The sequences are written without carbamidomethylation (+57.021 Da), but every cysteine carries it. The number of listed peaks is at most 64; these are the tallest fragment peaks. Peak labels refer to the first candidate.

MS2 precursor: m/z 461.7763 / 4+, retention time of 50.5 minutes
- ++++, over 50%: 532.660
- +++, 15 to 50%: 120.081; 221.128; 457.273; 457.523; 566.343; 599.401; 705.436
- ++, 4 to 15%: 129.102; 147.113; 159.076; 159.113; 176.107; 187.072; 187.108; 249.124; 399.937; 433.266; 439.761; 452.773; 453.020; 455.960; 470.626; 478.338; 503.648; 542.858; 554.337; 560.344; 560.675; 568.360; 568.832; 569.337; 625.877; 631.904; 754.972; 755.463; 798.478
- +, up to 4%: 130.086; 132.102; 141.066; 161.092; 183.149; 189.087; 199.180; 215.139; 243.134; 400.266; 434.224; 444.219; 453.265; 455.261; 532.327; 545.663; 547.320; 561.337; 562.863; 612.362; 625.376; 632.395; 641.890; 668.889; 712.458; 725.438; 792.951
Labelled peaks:
120.081  imm F
129.102  y1-H2O
130.086  y1-NH3
147.113  y1
159.113  SV-CO internal
161.092  TS-CO internal
187.108  SV internal
189.087  TS internal
215.139  LE-CO internal
221.128  a2
243.134  LE internal
249.124  b2
457.273  prec-H2O++++
457.523  prec-NH3++++
470.626  y11+++
503.648  y12+++
532.660  y13+++
566.343  y14+++
631.904  y10++
705.436  y11++
754.972  y12++
792.951  b13++
798.478  y13++
Candidate: FTSVFLRLEHLQLLK
Confidence: 0.99
Molecular formula: C88H142N22O21
Calculated mass: 1843.0720 Da
Matched intensity: 63%
Residues whose order the peaks leave open: L6-L13

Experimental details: Experimental condition: run type: standard. Ion dissociation was performed by HCD. Origin: chemical peptide synthesis.